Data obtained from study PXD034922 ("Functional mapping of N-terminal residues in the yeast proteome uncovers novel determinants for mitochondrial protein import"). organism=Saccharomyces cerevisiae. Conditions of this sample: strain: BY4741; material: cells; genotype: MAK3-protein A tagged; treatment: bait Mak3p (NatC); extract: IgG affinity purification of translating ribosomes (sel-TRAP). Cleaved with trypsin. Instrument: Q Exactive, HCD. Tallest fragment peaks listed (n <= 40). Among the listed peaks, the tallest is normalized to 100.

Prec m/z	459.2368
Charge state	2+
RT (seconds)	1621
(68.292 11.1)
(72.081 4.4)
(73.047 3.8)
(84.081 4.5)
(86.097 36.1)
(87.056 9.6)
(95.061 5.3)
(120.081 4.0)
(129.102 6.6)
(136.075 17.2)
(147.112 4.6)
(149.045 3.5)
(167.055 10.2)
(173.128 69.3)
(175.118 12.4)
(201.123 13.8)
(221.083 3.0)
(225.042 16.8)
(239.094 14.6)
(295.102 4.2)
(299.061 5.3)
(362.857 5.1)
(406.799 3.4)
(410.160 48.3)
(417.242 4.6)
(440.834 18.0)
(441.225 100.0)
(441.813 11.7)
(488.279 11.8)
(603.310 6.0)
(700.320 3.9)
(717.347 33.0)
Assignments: 175.118 is y1 | 417.242 is y3 | 488.279 is y4 | 603.310 is y5 | 717.347 is y6 | 201.123 is b2 | 700.320 is y6-17 | 173.128 is a2 | 86.097 is Imm-L/I | 87.056 is Imm-N
Ranked matches: {"SLNDALER": "near certain"}
Explained intensity: 40% | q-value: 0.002 | Organism: Saccharomyces cerevisiae